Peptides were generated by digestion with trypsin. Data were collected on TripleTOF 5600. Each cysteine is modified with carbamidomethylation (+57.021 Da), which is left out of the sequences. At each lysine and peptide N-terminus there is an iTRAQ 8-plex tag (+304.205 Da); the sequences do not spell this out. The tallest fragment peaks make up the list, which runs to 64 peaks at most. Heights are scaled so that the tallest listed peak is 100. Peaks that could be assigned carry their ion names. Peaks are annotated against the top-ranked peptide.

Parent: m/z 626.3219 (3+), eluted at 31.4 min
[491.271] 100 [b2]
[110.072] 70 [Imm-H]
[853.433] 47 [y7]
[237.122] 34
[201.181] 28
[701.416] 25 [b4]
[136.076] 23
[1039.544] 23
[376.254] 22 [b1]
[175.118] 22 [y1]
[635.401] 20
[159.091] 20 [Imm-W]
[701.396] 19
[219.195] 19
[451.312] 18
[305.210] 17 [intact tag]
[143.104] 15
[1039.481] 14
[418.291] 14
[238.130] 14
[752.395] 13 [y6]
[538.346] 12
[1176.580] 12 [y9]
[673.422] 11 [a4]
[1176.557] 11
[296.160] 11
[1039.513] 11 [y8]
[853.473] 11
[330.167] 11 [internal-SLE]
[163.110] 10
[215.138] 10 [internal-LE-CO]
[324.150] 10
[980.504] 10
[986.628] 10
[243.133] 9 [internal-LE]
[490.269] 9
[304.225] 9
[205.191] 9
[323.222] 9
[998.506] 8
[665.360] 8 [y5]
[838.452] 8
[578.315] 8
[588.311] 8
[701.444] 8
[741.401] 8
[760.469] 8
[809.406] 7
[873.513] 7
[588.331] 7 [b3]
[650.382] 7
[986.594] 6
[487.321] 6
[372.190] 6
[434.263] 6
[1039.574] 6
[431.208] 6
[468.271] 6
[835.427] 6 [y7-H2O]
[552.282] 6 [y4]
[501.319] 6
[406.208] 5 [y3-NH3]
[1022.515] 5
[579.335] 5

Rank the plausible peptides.
ADPIHWTSLEFTR (prob. 0.99)

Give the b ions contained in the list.
b1, b2, b3 and b4.

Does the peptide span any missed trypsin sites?
None were missed.